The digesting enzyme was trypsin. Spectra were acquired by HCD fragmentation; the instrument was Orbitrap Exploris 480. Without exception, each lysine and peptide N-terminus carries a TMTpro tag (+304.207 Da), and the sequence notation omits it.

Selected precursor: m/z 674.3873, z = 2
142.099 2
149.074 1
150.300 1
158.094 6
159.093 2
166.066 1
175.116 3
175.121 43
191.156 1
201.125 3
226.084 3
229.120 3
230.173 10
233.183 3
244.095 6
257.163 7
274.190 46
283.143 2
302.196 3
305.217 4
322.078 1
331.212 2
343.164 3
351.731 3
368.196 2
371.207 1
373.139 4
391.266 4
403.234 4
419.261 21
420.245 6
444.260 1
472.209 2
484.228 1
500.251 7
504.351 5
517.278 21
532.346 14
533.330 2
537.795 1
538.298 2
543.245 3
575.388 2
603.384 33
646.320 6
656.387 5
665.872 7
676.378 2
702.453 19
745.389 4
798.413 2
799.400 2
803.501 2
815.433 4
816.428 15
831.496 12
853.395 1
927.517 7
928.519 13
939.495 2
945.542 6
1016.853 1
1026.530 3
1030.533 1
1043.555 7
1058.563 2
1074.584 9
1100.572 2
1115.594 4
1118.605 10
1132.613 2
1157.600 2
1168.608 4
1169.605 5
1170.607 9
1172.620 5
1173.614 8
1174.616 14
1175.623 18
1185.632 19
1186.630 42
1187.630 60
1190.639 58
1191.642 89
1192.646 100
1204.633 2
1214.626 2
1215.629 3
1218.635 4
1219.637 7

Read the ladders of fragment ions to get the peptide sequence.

Given a precursor m/z of 674.3873 and a charge of 2+, the neutral mass equals 1346.760 Da.

Starting from water plus a proton (19.018), the y series reads from the C-terminus:
y1 175.121: +156.103 = R
y2 274.190: +99.069 = V
y3 403.234: +129.044 = E
y4 517.278: +114.044 = N
y5 646.320: +129.042 = E
y6 745.389: +99.069 = V
y7 816.428: +71.039 = A
The whole peptide (MH+) lies 531.34 above the last y ion, matching a mass that would fit A + R, or L/I + N, or Q + V, after taking off the terminal +304.21

b ions in order from the N-terminus, measured from a proton (1.007):
b1 419.261: +418.254 = N with the terminal +304.21
b2 532.346: +113.085 = L/I
b3 603.384: +71.038 = A
b4 702.453: +99.069 = V
b5 831.496: +129.043 = E
b6 945.542: +114.046 = N
b7 1074.584: +129.042 = E
Final b -> MH+ less water: 255.17 = a mass that would fit R + V

The peptide matched here is NIAVENEVR; its mass is calculated as 1346.748 Da. The steps do not tell L from I, so the letters chosen there are not shown by the ladders.

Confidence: high
Labelled peaks: 274.190 is y2, 175.121 is y1, 603.384 is b3, 517.278 is y4, 419.261 is b1, 702.453 is b4, 816.428 is y7, 532.346 is b2, 928.519 is b6-17, 831.496 is b5, 1074.584 is b7, 665.872 is precursor-17^2, 500.251 is y4-17, 257.163 is y2-17, 646.320 is y5, 158.094 is y1-17, 945.542 is b6, 504.351 is a2, 403.234 is y3, 391.266 is a1, 305.217 is cleaved tag, 373.139 is internal ENE, 745.389 is y6, 343.164 is internal VEN, 799.400 is y7-17, 472.209 is internal VENE, 798.413 is y7-18, 575.388 is a3, 803.501 is a5